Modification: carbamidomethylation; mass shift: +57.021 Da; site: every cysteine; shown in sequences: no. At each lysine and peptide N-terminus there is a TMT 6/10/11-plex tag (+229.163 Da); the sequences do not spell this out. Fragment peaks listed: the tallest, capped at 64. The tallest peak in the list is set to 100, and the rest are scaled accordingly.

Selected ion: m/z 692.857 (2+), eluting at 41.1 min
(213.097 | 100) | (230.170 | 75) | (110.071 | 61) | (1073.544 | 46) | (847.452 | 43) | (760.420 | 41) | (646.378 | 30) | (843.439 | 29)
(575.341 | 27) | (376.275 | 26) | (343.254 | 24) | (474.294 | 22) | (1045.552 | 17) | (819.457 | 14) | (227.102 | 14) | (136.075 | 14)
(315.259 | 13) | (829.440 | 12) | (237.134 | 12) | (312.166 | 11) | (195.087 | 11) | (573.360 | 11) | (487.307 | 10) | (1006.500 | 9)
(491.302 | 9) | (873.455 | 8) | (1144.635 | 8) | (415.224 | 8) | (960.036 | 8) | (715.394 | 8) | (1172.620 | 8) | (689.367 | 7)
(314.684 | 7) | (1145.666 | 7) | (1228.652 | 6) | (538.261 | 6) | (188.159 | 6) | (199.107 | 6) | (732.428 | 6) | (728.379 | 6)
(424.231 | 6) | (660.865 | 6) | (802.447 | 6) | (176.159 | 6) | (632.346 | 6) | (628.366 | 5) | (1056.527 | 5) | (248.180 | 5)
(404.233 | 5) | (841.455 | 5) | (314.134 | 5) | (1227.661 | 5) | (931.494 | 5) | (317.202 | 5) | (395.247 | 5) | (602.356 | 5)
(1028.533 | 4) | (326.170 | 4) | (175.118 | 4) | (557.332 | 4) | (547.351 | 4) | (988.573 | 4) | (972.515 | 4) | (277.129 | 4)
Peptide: LMTANSPEVHG, probability 99%
Backbone bonds with an ion: 8 of 10
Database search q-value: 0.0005
Source protein: Stannin (Snn, P61807)
Species: Mus musculus
Measured neutral mass: 1383.699 Da
Order not fixed by the main ion series: P7-E8, H10-G11
Fragment assignments: y_2 (213.10) | tag ion (230.17) | H immonium (110.07) | b_8 (1073.54) | b_6 (847.45) | b_5 (760.42) | b_4 (646.38) | b_3 (575.34) | b_1 (343.25) | b_2 (474.29) | a_8 (1045.55) | a_6 (819.46) | internal PE (227.10) | a_1 (315.26) | b_6-18 (829.44) | internal VH (237.13) | y_3 (312.17) | y_2-18 (195.09) | b_9 (1172.62) | y_5 (538.26) | internal PE-28 (199.11) | a_5 (732.43) | b_4-18 (628.37) | b_8-17 (1056.53) | internal SPE (314.13) | internal PEV (326.17) | b_3-18 (557.33) | a_3 (547.35)

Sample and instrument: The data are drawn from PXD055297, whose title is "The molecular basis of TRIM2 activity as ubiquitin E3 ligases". Species listed for the study: Homo sapiens and Mus musculus. Sample conditions: method: TMT isobaric labelling, high pH reversed-phase fractionation, nanoLC-MS/MS DDA; fraction: fraction 10. The proteins underwent trypsin digestion. Fragmented by HCD.